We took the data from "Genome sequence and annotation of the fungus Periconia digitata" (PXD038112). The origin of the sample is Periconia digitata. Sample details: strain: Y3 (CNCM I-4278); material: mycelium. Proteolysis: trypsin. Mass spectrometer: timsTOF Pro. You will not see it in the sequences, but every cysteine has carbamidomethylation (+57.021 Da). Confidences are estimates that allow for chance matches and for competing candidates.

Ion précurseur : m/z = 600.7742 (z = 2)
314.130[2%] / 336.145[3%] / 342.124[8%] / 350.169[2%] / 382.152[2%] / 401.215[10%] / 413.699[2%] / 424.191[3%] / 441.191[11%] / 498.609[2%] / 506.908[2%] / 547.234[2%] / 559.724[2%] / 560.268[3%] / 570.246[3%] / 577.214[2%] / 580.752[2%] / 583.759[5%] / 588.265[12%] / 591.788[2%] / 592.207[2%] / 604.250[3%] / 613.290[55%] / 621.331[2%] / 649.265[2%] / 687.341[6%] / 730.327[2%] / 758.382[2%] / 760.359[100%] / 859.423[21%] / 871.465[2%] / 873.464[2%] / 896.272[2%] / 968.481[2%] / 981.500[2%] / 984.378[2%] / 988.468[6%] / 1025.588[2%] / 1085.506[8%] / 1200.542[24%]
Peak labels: 401.215 y(3) +PER, 613.290 y(5) +PD, 760.359 y(6) +F, 859.423 y(7) +V, 988.468 y(8) +E, 1085.506 y(9) +P, 342.124 b(3) +DPE, 441.191 b(4) +V, 588.265 b(5) +F, 570.246 b(5)-H2O, 314.130 a(3), 560.268 a(5), 1200.542 precursor
Assignment: DPEVFPDPER (prob. 99%)
Mods: none
Theoretical neutral mass: 1199.5459 Da
Mass error: -10.0 ppm
Bond coverage: 6 of 9
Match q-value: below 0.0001
Protein match: Cytochrome P450 (PDIGIT_LOCUS5972, A0A9W4UCP4)
Protein positions: 399-408
Species: Periconia digitata
Observed mass: 1199.534 Da
Residues whose order the peaks leave open: P6-D7, P8-R10